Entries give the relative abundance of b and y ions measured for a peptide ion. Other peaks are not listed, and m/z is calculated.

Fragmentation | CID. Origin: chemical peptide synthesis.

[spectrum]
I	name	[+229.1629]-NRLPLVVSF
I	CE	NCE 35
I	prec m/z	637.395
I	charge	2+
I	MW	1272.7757
253.12 11.0 "y(2)"
344.21 3.0 "b(1)"
352.19 2.0 "y(3)"
355.73 2.0 "b(4)++"
412.27 21.0 "b(5)++"
461.81 60.0 "b(6)++"
500.31 8.0 "b(2)"
511.34 100.0 "b(7)++"
554.86 88.0 "b(8)++"
564.34 56.0 "y(5)"
613.40 7.0 "b(3)"
661.39 4.0 "y(6)"
774.48 2.0 "y(7)"
823.54 9.0 "b(5)"
922.60 34.0 "b(6)"
930.58 2.0 "y(8)"
1021.67 21.0 "b(7)"
1108.70 2.0 "b(8)"

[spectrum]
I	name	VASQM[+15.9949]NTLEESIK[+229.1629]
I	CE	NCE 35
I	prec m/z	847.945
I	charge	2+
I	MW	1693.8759
376.28 100.0 "y(1)"
474.28 1.0 "y(6)++"
489.36 72.0 "y(2)"
524.81 7.0 "y(7)++"
576.39 1.0 "y(3)"
581.83 2.0 "y(8)++"
647.28 1.0 "b(6)"
655.35 2.0 "y(9)++"
705.43 73.0 "y(4)"
719.38 3.0 "y(10)++"
748.33 5.0 "b(7)"
762.89 4.0 "y(11)++"
798.41 7.0 "y(12)++"
947.56 1.0 "y(6)"
990.46 93.0 "b(9)"
1048.61 2.0 "y(7)"
1119.50 1.0 "b(10)"
1206.53 17.0 "b(11)"
1319.61 89.0 "b(12)"

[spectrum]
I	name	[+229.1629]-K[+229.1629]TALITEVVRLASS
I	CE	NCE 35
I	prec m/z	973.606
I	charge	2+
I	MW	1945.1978
366.22 1.8 "y(7)++"
481.27 3.5 "y(9)++"
533.30 10.5 "y(5)"
587.43 49.1 "b(1)"
594.35 3.5 "y(11)++"
608.39 79.0 "b(7)++"
629.87 5.3 "y(12)++"
632.37 10.5 "y(6)"
657.92 89.5 "b(8)++"
680.40 3.5 "y(13)++"
688.48 14.0 "b(2)"
707.46 33.3 "b(9)++"
731.44 59.7 "y(7)"
759.51 33.3 "b(3)"
785.51 100.0 "b(10)++"
842.05 52.6 "b(11)++"
860.48 24.6 "y(8)"
872.60 50.9 "b(4)"
877.57 56.2 "b(12)++"
921.08 93.0 "b(13)++"
961.53 24.6 "y(9)"
985.68 31.6 "b(5)"
1074.62 31.6 "y(10)"
1086.73 15.8 "b(6)"
1187.70 28.1 "y(11)"
1215.77 40.4 "b(7)"
1258.74 33.3 "y(12)"
1314.84 33.3 "b(8)"
1359.78 70.2 "y(13)"
1413.91 17.5 "b(9)"
1754.13 1.8 "b(12)"

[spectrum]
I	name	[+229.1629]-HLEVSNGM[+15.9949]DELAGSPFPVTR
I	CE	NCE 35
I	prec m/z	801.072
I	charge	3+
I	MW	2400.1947
276.17 2.0 "y(2)"
358.71 3.0 "y(6)++"
402.22 1.0 "y(7)++"
430.73 1.0 "y(8)++"
455.25 1.0 "b(6)++"
472.29 21.0 "y(4)"
480.31 1.0 "b(2)"
483.76 3.0 "b(7)++"
557.28 6.0 "b(8)++"
609.36 3.0 "b(3)"
614.80 13.0 "b(9)++"
619.36 3.0 "y(5)"
644.83 1.0 "y(12)++"
679.32 41.0 "b(10)++"
708.42 9.0 "b(4)"
716.41 67.0 "y(6)"
718.35 21.0 "y(13)++"
735.86 78.0 "b(11)++"
746.86 3.0 "y(14)++"
771.38 100.0 "b(12)++"
843.40 58.0 "b(14)++"
847.40 2.0 "y(16)++"
860.46 47.0 "y(8)"
891.93 1.0 "b(15)++"
909.50 4.0 "b(6)"
931.50 24.0 "y(9)"
961.45 1.0 "y(18)++"
965.46 13.0 "b(16)++"
966.52 31.0 "b(7)"
1044.58 6.0 "y(10)"
1113.56 2.0 "b(8)"
1173.63 1.0 "y(11)"
1228.58 2.0 "b(9)"